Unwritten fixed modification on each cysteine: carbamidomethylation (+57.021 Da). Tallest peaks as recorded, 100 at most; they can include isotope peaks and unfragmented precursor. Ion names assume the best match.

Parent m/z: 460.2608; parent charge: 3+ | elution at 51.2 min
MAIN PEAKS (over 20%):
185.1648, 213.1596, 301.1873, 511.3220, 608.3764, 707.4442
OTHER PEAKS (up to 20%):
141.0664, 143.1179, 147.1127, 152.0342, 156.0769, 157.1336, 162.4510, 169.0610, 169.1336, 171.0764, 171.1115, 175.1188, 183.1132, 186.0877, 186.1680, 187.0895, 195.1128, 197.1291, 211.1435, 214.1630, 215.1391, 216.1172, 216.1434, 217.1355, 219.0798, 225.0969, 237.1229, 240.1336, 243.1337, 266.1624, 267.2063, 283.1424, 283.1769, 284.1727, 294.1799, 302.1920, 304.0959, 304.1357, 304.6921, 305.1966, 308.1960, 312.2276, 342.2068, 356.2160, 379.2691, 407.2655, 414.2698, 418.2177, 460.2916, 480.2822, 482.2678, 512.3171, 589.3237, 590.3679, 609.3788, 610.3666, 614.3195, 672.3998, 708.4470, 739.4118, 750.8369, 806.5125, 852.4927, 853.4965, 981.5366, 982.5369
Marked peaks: y_1 +K (147.1127), y_2 +H (284.1727), y_5 +VNL (610.3666), y_6 +E (739.4118), y_7 +L (852.4927), y_8 +E (981.5366), b_2 +GQ (186.0877), y_2-H2O (266.1624), y_8-H2O²⁺ (482.2678), b_2-NH3 (169.0610), b_2 isotope (187.0895), y_7 isotope (853.4965), y_8 isotope (982.5369)
Interpretation: GQVLELEVNLHK - highly likely
Theoretical neutral mass: 1377.7616 Da
Precursor mass error: -0.8 ppm
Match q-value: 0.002
From protein: Golgin B1 (GOLGB1, A0AAA9SMB5)
Position in protein: 701-712
Precursor neutral mass: 1377.761 Da
Residues the ladder does not order: G1-Q2, V3-L4, V8-L10
Another precursor seems to contribute: IVVPPLPGK [z=2] - b_2 (213.1596), y_3 (301.1873), b_3 (312.2276), y_4 (414.2698), y_5 (511.3220), y_6 (608.3764), y_7 (707.4442), y_8 (806.5125)

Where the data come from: Organism of origin: Bos taurus. Sample conditions: material: anterior pituitary; time: 21 weeks of age. Digestion: trypsin. Fragmentation by HCD; spectra measured on Q Exactive HF.